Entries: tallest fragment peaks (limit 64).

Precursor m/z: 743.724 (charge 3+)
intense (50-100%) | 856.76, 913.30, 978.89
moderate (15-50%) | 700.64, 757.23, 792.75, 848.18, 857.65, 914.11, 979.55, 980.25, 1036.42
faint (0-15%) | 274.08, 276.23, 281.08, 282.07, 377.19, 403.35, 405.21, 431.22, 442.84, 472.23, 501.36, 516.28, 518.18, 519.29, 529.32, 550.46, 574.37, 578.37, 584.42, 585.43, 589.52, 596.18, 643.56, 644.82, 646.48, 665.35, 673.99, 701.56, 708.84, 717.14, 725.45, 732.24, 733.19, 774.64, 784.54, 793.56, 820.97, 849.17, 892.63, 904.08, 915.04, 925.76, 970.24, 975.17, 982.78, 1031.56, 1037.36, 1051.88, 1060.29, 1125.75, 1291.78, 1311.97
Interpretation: (+57.02)-TDMIQALGGVEGILEHTLFK (75%); TD(+57.02)MIQALGGVEGILEHTLFK (10%)
The site of the modification is ambiguous.
Peak labels (best match): 978.89 = y18++ | 856.76 = y16++ | 913.30 = y17++ | 700.64 = y13++ | 792.75 = y15++ or b15++ | 1036.42 = y19++ | 757.23 = y14++ or y6-NH3 | 405.21 = b3 | 274.08 = b2 | 717.14 = b6 | 518.18 = b4 | 643.56 = y11++ | 276.23 = y2-H2O | 377.19 = a3

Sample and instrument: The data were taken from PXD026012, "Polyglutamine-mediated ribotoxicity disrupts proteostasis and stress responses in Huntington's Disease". Species listed for the study: Homo sapiens and Mus musculus. The sample: method: CID, ion trap MS/MS peak list (MaxQuant). Enzyme used for proteolysis: trypsin. The fragment scans are low resolution (about ±0.5 m/z).